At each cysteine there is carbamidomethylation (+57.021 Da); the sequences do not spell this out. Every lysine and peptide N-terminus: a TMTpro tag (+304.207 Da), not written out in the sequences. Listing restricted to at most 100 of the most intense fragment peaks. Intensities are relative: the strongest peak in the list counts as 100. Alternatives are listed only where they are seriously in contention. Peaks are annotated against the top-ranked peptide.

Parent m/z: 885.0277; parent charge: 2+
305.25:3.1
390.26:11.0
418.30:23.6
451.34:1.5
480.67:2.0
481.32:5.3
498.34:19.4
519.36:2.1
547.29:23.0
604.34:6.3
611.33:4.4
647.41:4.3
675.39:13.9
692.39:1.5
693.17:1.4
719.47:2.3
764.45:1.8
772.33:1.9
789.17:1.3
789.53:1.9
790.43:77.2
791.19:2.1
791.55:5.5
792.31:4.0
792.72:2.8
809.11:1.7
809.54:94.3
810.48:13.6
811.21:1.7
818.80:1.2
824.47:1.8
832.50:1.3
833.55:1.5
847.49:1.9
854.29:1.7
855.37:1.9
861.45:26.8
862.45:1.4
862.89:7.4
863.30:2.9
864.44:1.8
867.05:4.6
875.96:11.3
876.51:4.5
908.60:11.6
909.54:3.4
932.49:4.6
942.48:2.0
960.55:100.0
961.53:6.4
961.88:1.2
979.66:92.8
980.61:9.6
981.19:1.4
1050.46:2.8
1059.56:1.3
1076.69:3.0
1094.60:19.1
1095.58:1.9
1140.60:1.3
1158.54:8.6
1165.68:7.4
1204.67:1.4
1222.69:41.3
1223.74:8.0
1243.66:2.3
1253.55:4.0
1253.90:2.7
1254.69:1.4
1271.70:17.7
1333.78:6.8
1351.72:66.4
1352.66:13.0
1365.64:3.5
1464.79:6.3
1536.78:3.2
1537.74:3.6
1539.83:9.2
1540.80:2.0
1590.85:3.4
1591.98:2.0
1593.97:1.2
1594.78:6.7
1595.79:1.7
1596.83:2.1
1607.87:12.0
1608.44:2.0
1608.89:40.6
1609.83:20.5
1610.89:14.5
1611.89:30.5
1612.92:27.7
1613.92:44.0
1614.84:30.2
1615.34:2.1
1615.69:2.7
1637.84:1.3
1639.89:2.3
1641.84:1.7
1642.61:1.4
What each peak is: 498.34 (y4), 611.33 (y5 +L), 809.54 (y7 +PT), 908.60 (y8 +V), 979.66 (y9 +A), 1094.60 (y10 +D), 1165.68 (y11 +A), 1222.69 (y12 +G), 1351.72 (y13 +E), 418.30 (b1 +I), 547.29 (b2 +E), 604.34 (b3 +G), 675.39 (b4 +A), 790.43 (b5 +D), 861.45 (b6 +A), 960.55 (b7 +V), 1158.54 (b9 +PT), 1271.70 (b10 +L), 1594.78 (b13 +PLL), 1076.69 (y10-18), 1333.78 (y13-18), 942.48 (b7-18), 1464.79 (b12-17), 390.26 (a1), 519.36 (a2), 647.41 (a4), 932.49 (a7), 1243.66 (a10), 875.96 (precursor-18(2+)), 810.48 (y7 isotope), 862.45 (b6 isotope), 909.54 (y8 isotope), 980.61 (y9 isotope), 1095.58 (y10 isotope), 1223.74 (y12 isotope), 1352.66 (y13 isotope), 1595.79 (b13 isotope)
Best hit: IEGADAVPTLPLLR
Posterior probability: 99%
Chemical formula: C74[13C]7H138N18[15N]2O23 | Bonds covered: 10 of 13 | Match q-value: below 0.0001 | From protein: HTH cro/C1-type domain-containing protein (KY5_3661, A0A291QAF9) | Residues: 69-82 | Organism: Streptomyces formicae | Precursor neutral mass: 1768.041 Da | Order taken from the database: P8-T9, P11-L13

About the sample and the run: Sampled organism(s): Streptomyces formicae. The sample: material: whole-cell biomass; medium: SFM agar; time: 5 days growth. Enzymatic digestion was performed using trypsin. Which instrument and fragmentation? Orbitrap Eclipse and CID. The fragment scans are low resolution (about ±0.5 m/z).